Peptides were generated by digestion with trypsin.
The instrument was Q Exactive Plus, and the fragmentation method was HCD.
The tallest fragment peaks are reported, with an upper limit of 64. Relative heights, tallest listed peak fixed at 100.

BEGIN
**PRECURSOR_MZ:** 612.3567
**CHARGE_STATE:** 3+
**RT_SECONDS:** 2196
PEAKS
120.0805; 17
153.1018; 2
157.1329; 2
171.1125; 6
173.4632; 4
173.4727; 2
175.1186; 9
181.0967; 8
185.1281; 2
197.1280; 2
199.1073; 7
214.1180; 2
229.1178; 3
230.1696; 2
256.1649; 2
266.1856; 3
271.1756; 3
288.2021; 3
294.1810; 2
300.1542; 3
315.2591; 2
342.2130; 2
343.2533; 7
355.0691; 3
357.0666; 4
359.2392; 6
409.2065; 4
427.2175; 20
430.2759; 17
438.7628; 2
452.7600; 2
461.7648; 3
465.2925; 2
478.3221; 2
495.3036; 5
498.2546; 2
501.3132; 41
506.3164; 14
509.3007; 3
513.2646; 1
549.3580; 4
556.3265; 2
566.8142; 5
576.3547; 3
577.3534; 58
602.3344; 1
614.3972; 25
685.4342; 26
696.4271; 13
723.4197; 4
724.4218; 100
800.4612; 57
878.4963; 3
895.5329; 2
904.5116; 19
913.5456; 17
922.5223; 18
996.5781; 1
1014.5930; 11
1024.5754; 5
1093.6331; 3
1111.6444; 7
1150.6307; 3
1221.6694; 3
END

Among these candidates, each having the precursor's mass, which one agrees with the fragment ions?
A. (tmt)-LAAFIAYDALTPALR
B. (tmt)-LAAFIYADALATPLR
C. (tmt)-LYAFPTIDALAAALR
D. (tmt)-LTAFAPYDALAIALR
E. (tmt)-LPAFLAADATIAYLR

Selected: C, (tmt)-LYAFPTIDALAAALR.

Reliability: 0.99
Peak labels: 120.0805: F immonium | 157.1329: internal AL-CO | 171.1125: internal PT-CO | 175.1186: y1 | 181.0967: internal PT-H2O | 185.1281: internal AL | 199.1073: internal PT | 214.1180: internal AAA | 229.1178: internal ID | 230.1696: cleaved tag | 256.1649: internal ALA | 271.1756: y2-NH3 | 288.2021: y2 | 300.1542: internal IDA | 315.2591: a1 | 342.2130: y3-NH3 | 343.2533: b1 | 359.2392: y3 | 427.2175: internal PTID | 430.2759: y4 | 478.3221: a2 | 498.2546: internal PTIDA | 501.3132: y5 | 506.3164: b2 | 549.3580: a3 | 556.3265: y11++ | 577.3534: b3 | 614.3972: y6 | 685.4342: y7 | 696.4271: a4 | 724.4218: b4 | 800.4612: y8 | 895.5329: y9-H2O | 904.5116: b6-H2O | 913.5456: y9 | 922.5223: b6 | 996.5781: y10-H2O | 1014.5930: y10 | 1093.6331: y11-H2O | 1111.6444: y11 | 1150.6307: b8 | 1221.6694: b9